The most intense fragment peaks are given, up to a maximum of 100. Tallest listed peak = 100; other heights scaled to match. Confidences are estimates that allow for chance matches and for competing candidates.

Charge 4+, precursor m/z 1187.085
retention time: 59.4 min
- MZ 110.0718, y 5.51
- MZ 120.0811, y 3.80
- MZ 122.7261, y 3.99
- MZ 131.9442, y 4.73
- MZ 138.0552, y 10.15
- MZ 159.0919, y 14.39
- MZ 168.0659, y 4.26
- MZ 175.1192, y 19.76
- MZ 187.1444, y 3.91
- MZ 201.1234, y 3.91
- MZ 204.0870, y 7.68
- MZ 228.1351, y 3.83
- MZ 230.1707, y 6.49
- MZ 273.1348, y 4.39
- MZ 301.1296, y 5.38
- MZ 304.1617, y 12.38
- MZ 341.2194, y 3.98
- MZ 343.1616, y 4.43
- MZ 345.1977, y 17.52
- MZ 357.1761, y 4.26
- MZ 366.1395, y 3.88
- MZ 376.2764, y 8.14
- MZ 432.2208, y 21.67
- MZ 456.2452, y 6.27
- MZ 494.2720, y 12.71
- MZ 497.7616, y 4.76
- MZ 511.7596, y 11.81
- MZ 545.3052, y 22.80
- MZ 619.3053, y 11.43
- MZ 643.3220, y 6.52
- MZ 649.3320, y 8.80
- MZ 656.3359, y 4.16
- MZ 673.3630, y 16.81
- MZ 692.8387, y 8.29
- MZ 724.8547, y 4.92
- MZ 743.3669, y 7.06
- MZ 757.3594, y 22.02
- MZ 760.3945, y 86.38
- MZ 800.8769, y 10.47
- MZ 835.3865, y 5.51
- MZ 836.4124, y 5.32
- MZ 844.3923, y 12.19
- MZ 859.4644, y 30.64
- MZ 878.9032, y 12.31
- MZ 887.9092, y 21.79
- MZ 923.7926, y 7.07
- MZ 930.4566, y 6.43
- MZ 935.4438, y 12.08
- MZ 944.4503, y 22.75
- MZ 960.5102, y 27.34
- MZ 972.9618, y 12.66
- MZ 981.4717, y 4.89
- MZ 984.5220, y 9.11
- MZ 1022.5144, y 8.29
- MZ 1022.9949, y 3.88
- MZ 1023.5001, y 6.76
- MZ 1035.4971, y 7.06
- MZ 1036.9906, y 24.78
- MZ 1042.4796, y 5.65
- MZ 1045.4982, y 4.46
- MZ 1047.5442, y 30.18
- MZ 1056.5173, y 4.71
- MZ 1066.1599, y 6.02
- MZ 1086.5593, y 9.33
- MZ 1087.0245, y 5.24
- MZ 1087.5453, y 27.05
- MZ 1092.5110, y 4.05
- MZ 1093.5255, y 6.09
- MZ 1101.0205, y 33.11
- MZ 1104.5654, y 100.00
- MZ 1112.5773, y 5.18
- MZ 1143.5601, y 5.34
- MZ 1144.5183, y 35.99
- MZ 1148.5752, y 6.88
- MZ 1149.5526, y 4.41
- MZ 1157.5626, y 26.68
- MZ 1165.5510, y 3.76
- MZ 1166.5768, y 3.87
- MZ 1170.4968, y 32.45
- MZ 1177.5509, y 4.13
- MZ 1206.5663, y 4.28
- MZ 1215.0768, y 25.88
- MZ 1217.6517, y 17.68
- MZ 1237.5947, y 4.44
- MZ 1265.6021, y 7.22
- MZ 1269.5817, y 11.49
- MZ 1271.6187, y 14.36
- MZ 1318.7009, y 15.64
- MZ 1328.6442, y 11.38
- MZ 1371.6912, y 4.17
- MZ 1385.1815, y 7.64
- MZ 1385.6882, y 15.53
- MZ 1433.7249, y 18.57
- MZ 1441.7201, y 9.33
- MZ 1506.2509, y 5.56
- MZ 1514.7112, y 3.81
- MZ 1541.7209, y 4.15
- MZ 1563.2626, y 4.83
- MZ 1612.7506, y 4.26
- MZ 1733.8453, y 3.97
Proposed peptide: (+229.16)-DSGRDYVSQFESSSLGQQLN(+0.98)LNLLENWDTLGSTVSQLQER as its M+1 isotope [0.85]; else other [0.15]
Mods: a TMT 6/10/11-plex tag on the N-terminus and deamidation on N20
Molecular formula: C200[13C]4H320N55[15N]O74
Protein match: Apolipoprotein A-I (Apoa1, Q00623)
Protein positions: 47-86
Observed mass: 4744.311 Da (M+1 peak)
Residues the ladder does not order: S2-V7, S8-Q9, L37-Q38
Peak labels:
120.08: immonium F
159.09: immonium W
175.12: y1
201.12: internal SL
228.14: internal LN
230.17: whole tag
273.13: internal NW-CO
301.13: internal NW
304.16: y2
341.22: internal LNL
343.16: internal N(+0.98)LN
345.20: b1
357.18: internal QLN(+0.98)
456.25: internal LN(+0.98)LN
511.76: b7++
545.31: y4
619.31: b9++
656.34: y5-NH3
673.36: y5
692.84: b10++
757.36: b11++
760.39: y6
800.88: b12++
835.39: b13-H2O++
844.39: b13++
859.46: y7
878.90: b14-H2O++
887.91: b14++
935.44: b15-H2O++
944.45: b15++
960.51: y8
972.96: b16++
1022.51: b7
1036.99: b17++
1047.54: y9
1086.56: y10-H2O
1087.55: y10-NH3
1092.51: b8-NH3
1101.02: b18++
1104.57: y10
1157.56: b19++
1206.57: b20-NH3++
1215.08: b20++
1217.65: y11
1237.59: b9
1271.62: b21++
1318.70: y12
1328.64: b22++
1385.18: b23++
1385.69: b23++ 13C
1433.72: y13
1441.72: b24++
1506.25: b25++
1563.26: b26++
1733.85: y15

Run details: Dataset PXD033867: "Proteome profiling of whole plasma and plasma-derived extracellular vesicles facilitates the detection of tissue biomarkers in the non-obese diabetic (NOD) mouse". The material is from Mus musculus. Sample conditions: strain: NOD; fraction: HiRIEF fraction 02. Digested with trypsin. Data were collected with HCD fragmentation on Q Exactive HF.